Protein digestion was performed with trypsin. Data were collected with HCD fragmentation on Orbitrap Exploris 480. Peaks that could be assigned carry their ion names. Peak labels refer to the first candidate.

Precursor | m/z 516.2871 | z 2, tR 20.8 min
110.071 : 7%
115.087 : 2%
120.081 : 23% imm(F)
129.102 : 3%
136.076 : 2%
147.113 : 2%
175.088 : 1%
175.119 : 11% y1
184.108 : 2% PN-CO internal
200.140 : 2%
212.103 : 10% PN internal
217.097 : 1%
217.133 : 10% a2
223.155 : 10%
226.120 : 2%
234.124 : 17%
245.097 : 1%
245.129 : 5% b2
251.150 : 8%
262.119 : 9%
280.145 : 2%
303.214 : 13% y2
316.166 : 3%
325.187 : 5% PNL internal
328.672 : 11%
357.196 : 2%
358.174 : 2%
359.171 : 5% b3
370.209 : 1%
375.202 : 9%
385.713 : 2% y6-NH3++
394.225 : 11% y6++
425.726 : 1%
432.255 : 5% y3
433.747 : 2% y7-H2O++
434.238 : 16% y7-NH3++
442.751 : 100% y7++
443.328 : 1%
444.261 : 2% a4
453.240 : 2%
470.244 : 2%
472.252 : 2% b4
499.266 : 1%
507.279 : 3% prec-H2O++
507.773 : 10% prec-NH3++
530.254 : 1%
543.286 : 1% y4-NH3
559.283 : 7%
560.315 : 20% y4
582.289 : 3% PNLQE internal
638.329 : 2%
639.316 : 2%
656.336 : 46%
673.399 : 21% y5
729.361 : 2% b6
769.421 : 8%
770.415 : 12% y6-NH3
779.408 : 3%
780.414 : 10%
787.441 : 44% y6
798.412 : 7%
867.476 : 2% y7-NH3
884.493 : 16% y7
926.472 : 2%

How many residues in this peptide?
The peptide is 8 residues long.

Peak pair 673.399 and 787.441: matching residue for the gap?
That is a gap of 114.042, so it matches asparagine (N) (residue mass 114.043).

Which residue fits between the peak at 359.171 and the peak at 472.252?
Gap of 113.081 observed, consistent with residue mass 113.084 for leucine or isoleucine (L/I).

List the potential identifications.
- FPNLQEKR, high, 99%

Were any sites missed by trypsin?
Number missed: 1, directly after K7.